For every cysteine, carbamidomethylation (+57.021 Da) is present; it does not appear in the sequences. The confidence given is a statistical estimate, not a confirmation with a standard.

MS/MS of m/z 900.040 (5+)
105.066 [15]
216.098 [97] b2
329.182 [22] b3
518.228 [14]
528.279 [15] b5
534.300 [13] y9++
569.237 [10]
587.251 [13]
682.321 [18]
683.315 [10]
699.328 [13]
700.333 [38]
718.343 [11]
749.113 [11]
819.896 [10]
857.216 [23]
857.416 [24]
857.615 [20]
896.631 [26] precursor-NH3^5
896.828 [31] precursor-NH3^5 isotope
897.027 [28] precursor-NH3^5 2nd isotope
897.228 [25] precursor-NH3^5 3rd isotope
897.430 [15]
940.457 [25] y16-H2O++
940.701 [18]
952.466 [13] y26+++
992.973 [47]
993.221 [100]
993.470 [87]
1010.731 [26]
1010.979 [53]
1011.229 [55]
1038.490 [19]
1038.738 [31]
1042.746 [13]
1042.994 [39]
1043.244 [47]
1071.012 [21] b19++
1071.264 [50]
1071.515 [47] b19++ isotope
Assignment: SQIQAPNPKQEPWHGENAKGESGQSTNREQDLLSHEQKGR, probability 0.60 or something unlisted, probability 0.40
Precursor neutral mass: 4495.164 Da

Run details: Source species: Homo sapiens. Conditions of this sample: material: ejaculated spermatozoa. Proteolysis was carried out with trypsin. Spectra were acquired by HCD fragmentation.